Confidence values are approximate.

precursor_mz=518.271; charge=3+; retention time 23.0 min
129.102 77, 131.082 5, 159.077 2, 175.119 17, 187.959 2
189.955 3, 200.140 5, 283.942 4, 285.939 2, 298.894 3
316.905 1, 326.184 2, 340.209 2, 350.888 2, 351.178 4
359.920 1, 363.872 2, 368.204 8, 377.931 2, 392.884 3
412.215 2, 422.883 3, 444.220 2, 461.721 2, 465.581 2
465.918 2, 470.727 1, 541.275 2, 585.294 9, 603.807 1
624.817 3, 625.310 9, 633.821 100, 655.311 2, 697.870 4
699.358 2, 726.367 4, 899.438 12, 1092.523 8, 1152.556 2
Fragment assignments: 175.119 -> y1 | 444.220 -> y4 | 541.275 -> y5 | 655.311 -> y7 | 899.438 -> y9 | 585.294 -> y12^2 | 633.821 -> y13^2 | 422.883 -> y13^3 | 697.870 -> y14^2 | 465.581 -> y14^3 | 159.077 -> b2 | 1152.556 -> y12-NH3 | 624.817 -> y13-H2O^2 | 625.310 -> y13-NH3^2 | 131.082 -> a2 | 200.140 -> internal AK | 368.204 -> internal PGGR | 465.918 -> y14^3+i
Best hit: SAKPGGRPFGGPPGDR - 0.99
Elemental formula: C67H105N23O20
Calculated monoisotopic mass: 1551.7906 Da
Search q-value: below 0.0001
Measured neutral mass: 1551.791 Da

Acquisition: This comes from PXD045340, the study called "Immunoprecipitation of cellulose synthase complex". This sample is of Arabidopsis thaliana origin. Recorded for this sample: material: seedlings; genotype: expressing LTi6b-GFP; treatment: control bait LTi6b-GFP; time: 10 days old; extract: GFP-Trap immunoprecipitation, on-bead trypsin digest. Proteolytic enzyme: trypsin. Precursors were fragmented using HCD; instrument: Q Exactive.